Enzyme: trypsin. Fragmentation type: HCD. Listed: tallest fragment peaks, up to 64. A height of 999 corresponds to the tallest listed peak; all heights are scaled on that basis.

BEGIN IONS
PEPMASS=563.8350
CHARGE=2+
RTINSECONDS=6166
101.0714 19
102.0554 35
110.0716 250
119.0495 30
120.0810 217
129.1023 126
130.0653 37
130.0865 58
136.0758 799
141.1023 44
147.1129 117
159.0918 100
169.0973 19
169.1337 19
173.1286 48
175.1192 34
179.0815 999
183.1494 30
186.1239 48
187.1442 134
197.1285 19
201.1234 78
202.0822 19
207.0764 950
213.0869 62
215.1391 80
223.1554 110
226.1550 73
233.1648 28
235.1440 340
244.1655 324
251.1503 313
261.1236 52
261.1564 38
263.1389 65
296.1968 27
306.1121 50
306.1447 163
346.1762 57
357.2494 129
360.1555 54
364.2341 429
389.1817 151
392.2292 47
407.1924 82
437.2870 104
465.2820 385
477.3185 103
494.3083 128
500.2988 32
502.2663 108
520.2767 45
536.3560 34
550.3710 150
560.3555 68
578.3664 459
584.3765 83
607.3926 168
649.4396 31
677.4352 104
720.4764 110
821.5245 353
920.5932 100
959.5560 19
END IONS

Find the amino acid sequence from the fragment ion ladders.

Precursor at m/z 563.8350 and 2+, hence neutral mass 1125.655 Da.

y series, read from the C-terminus, beginning at water plus a proton (19.018):
y1 147.1129: +128.0951 = K
y2 244.1655: +97.0526 = P
y3 357.2494: +113.0839 = L/I
y4 494.3083: +137.0589 = H
y5 607.3926: +113.0843 = L/I
y6 720.4764: +113.0838 = L/I
y7 821.5245: +101.0481 = T
y8 920.5932: +99.0687 = V
Remainder from the last y ion to MH+: 206.07 = Y with the terminal +43.01

b series, N-terminal residue first, counted from a proton (1.007):
b1 207.0764: +206.0691 = Y with the terminal +43.01
b2 306.1447: +99.0683 = V
b3 407.1924: +101.0477 = T
b4 520.2767: +113.0843 = L/I

The peptide [Carbamyl]-YVTILHLPK is the match, with a theoretical mass of 1125.655 Da. The mass differences alone cannot distinguish L from I.

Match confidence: 99%
Fragment annotation: 110.07 = immonium H | 129.10 = y(1)-H2O | 130.09 = y(1)-NH3 | 136.08 = immonium Y | 147.11 = y(1) | 173.13 = internal-VT-CO | 179.08 = a(1) | 187.14 = internal-TI-CO | 197.13 = internal-TI-H2O | 201.12 = internal-VT | 207.08 = b(1) | 215.14 = internal-TI | 223.16 = internal-LH-CO | 226.16 = y(2)-H2O | 244.17 = y(2) | 251.15 = internal-LH | 306.14 = b(2) | 357.25 = y(3) | 364.23 = internal-ILH | 389.18 = b(3)-H2O | 407.19 = b(3) | 465.28 = internal-TILH | 477.32 = internal-ILHL | 494.31 = y(4) | 502.27 = b(4)-H2O | 520.28 = b(4) | 607.39 = y(5) | 720.48 = y(6) | 821.52 = y(7) | 920.59 = y(8)